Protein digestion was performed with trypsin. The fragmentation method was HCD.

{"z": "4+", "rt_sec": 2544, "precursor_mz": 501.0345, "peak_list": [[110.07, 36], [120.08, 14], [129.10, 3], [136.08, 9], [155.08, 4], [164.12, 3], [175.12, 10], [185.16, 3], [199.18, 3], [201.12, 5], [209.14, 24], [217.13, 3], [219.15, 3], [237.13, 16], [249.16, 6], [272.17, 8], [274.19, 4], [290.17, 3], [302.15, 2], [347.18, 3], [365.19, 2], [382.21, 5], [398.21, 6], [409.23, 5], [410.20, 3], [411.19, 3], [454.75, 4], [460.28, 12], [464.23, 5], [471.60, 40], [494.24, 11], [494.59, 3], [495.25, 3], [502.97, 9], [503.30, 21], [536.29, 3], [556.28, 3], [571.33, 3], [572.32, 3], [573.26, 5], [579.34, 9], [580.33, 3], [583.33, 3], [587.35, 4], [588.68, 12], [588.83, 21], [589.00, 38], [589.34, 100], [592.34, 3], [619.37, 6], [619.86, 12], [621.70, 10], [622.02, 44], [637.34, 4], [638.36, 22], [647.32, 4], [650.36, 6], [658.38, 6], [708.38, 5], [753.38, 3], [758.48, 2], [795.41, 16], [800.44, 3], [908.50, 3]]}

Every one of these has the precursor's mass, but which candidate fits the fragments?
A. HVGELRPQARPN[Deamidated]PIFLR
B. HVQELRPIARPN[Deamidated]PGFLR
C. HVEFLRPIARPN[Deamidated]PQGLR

HVQELRPIARPN[Deamidated]PGFLR, listed as B. In terms of matched b and y ions, the counts are 6 for A, 12 for B and 4 for C.

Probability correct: 0.95
Marked peaks: 589.34 y5; 622.02 y16+++; 471.60 b12+++; 589.00 y15+++; 110.07 imm. H; 209.14 a2; 503.30 y13+++; 237.13 b2; 120.08 imm. F; 619.86 y11++; 494.24 b4; 175.12 y1; 650.36 int(PIARPN[Deamidated]); 382.21 b6++; 155.08 int(PG); 592.34 b10-NH3++; 347.18 b3-H2O; 571.33 y10++; 572.32 y5-NH3; 365.19 b3; 302.15 int(PGF)